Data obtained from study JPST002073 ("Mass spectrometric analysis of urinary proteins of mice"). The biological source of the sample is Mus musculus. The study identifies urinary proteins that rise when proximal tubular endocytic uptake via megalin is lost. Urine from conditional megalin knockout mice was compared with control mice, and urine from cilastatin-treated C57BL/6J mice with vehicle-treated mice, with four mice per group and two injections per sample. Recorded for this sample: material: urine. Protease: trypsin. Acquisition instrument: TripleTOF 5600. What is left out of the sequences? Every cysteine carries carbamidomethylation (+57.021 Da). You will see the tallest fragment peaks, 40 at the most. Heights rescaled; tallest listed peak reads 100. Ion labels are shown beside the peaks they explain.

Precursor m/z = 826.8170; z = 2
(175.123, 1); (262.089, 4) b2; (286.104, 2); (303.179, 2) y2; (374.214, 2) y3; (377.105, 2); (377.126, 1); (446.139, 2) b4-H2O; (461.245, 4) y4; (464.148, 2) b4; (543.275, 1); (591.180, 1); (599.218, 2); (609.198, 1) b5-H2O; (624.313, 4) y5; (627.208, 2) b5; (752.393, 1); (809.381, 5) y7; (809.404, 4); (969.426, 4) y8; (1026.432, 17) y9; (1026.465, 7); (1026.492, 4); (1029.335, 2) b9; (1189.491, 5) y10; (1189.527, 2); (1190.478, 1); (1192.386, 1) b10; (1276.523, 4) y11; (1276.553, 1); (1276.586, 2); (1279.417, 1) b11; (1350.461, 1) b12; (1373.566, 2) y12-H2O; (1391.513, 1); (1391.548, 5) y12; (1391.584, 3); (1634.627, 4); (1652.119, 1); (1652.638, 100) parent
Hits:
1) TCDSYGCGQYSAQR	almost certain
Monoisotopic mass: 1651.6355 Da; Matched intensity: 80%; Cleavages seen: 10 of 13; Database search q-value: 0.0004; Species: Mus musculus; Measured neutral mass: 1651.619 Da